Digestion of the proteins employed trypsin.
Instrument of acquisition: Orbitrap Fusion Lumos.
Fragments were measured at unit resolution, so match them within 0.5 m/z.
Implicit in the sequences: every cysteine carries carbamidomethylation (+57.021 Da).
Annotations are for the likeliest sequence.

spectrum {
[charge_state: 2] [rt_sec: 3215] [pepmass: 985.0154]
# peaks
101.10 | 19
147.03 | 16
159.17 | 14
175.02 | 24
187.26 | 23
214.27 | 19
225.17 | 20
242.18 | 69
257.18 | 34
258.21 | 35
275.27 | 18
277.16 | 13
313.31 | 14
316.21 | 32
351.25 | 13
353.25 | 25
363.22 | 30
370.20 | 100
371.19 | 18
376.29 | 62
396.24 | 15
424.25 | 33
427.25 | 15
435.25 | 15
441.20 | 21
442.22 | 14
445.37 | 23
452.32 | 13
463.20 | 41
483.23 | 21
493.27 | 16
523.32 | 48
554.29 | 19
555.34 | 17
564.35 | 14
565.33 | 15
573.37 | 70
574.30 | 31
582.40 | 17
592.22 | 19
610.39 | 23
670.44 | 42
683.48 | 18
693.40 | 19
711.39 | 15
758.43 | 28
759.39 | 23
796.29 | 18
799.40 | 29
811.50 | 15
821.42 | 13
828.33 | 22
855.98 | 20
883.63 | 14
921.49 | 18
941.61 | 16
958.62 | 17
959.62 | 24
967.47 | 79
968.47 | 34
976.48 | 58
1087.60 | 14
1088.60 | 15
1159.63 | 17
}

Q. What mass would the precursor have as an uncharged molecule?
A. By the relation M = (m/z − 1.00728) × 2, M is 1968.016 Da.

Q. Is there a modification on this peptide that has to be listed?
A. No, nothing to report.

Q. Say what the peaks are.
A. 370.20 [b3] | 573.37 [y5] | 242.18 [b2] | 258.21 [y2-H2O] | 574.30 [y5 iso1] | 363.22 [y3] | 758.43 [y7] | 353.25 [b3-NH3] | 483.23 [b4] | 225.17 [b2-NH3] | 214.27 [a2] | 554.29 [b5] | 371.19 [b3 iso1] | 683.48 [y6-H2O] | 958.62 [y9] | 147.03 [y1] | 811.50 [b7] | 1087.60 [y10]

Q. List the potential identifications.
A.
1) IQQLAQEAEAEGKPISEK | 99%

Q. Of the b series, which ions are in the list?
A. b2, b3, b4, b5 and b7.

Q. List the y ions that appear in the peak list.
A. y1, y3, y5, y7, y9 and y10.

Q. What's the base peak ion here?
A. mz=370.20; ion=b3; description=the first 3 residues (IQQ), charge 1+